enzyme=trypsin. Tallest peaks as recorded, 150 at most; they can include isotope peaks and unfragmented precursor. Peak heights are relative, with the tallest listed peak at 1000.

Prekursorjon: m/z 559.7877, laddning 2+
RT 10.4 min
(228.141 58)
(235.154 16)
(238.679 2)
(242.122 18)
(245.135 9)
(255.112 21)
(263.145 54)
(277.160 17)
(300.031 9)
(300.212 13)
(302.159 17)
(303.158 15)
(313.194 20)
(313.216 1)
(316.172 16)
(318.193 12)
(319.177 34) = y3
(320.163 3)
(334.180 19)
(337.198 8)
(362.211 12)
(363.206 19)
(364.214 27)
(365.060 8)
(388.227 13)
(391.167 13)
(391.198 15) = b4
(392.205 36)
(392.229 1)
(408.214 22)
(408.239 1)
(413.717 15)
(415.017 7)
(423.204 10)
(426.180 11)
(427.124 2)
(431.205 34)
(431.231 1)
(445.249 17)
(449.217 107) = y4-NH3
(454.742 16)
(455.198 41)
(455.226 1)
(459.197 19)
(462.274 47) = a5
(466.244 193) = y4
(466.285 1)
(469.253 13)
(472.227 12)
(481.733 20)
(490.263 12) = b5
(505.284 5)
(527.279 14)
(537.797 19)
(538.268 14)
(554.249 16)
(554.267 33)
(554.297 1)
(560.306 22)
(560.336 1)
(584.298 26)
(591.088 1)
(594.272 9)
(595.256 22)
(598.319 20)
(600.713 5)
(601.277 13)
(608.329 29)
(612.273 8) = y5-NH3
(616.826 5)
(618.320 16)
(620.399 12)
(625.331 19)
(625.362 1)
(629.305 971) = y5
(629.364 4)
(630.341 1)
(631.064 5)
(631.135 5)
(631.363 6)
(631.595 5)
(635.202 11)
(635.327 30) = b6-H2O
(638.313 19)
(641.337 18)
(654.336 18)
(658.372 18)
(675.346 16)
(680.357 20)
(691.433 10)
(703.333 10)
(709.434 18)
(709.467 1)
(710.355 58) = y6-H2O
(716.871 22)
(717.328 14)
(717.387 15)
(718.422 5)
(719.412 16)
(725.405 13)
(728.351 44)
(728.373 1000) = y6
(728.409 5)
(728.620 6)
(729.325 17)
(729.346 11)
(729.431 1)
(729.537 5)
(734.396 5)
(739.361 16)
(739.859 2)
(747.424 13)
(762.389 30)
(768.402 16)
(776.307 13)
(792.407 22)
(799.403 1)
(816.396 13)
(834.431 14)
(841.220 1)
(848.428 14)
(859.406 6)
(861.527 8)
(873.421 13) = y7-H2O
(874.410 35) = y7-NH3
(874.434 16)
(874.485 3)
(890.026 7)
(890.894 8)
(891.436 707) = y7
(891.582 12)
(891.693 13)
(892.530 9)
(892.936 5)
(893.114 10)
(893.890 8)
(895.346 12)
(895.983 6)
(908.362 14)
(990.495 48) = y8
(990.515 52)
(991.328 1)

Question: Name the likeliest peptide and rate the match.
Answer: GAVYVYFGSR, probability 99%

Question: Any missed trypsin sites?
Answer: Zero.